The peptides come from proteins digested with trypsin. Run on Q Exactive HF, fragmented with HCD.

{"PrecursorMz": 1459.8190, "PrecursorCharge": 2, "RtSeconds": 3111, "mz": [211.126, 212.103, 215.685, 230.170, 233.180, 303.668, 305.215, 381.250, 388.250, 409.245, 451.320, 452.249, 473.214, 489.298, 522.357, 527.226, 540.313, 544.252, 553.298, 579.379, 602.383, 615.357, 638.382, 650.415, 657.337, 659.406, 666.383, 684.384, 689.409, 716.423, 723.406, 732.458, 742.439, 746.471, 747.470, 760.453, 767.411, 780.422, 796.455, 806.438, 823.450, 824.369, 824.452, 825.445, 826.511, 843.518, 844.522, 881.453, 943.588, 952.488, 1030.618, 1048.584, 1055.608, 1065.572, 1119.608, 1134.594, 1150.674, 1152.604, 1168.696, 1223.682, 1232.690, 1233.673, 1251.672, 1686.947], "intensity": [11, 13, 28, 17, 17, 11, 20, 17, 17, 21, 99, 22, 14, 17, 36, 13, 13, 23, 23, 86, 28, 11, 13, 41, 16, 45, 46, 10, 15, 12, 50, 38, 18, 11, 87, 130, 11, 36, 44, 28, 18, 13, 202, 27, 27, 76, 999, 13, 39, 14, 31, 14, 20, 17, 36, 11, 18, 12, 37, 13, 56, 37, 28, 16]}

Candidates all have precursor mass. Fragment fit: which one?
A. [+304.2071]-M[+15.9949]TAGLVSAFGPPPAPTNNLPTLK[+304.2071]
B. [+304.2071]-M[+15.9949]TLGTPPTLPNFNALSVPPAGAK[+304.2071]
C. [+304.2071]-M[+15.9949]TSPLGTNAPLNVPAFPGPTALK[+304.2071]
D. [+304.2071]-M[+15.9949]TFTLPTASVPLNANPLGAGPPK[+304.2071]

The answer is [+304.2071]-M[+15.9949]TLGTPPTLPNFNALSVPPAGAK[+304.2071], option B. Totals of matched b and y ions: 3 for A, 16 for B, 3 for C and 4 for D.

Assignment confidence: 99%
Ion assignments: y1 +K[+304.2071] 451.320; y2 +A 522.357; y3 +G 579.379; y4 +A 650.415; y5 +P 747.470; y6 +P 844.522; y7 +V 943.588; y8 +S 1030.618; y14 1686.947; b1 +[+304.2071]-M[+15.9949] 452.249; b2 +T 553.298; b3 +L 666.383; b4 +G 723.406; b5 +T 824.452; b8 +PPT 1119.608; b9 +L 1232.690; b2-CH4SO 489.298; b3-CH4SO 602.383; b4-CH4SO 659.406; b5-CH4SO 760.453; b5-H2O 806.438; b8-CH4SO 1055.608; b9-CH4SO 1168.696; a3 638.382; a5 796.455; internal PN 212.103; internal PPTL 409.245; internal PNFN 473.214; internal PNFNA 544.252; internal PNFNAL 657.337; whole tag 305.215